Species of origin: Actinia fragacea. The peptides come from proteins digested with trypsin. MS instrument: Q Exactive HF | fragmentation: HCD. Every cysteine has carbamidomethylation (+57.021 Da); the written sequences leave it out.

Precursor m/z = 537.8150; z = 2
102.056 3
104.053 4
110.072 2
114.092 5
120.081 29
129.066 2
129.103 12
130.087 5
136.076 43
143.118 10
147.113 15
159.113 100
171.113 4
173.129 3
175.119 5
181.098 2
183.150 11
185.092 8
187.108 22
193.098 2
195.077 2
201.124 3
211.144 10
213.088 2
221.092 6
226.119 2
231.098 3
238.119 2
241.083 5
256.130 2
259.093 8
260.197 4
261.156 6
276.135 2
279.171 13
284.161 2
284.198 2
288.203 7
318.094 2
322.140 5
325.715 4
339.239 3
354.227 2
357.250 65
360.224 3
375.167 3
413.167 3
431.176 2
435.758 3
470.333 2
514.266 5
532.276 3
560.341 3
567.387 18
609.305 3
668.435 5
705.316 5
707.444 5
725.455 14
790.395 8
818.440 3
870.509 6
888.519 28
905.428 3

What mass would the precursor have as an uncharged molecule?
Using (m/z − 1.00728) × 2, the mass is 1073.615 Da.

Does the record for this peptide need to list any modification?
The answer is no.

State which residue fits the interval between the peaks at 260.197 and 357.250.
The spacing comes out at 97.053. That corresponds to proline (P), residue mass 97.053.

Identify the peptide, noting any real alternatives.
SVYGTPIPLK
Est. probability: 0.99
Runners-up: -

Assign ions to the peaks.
- y1, 147.11
- y2, 260.20
- y3, 357.25
- y4, 470.33
- y5, 567.39
- y5^2, 284.20
- y6, 668.44
- y7, 725.46
- y8, 888.52
- b2, 187.11
- y1-18, 129.10
- y1-17, 130.09
- y3-18, 339.24
- y6-18^2, 325.72
- y7-18, 707.44
- y7-18^2, 354.23
- y8-18, 870.51
- y8-18^2, 435.76
- a2, 159.11
- int PI-28, 183.15
- int YG-28, 193.10
- int PI, 211.14
- int YG, 221.09
- int GTP-18, 238.12
- int GTP, 256.13
- int YGT, 322.14
- imm(Y), 136.08

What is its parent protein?
Proteasome subunit alpha type (LOC116300544, A0A6P8IEI2, Actinia tenebrosa), residues 101 to 110.

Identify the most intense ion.
Assignment for m/z 159.113: a2, i.e. the first 2 residues (SV), charge 1+, minus CO.

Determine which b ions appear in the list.
b2.

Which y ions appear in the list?
y1, y2, y3, y4, y5, y6, y7 and y8.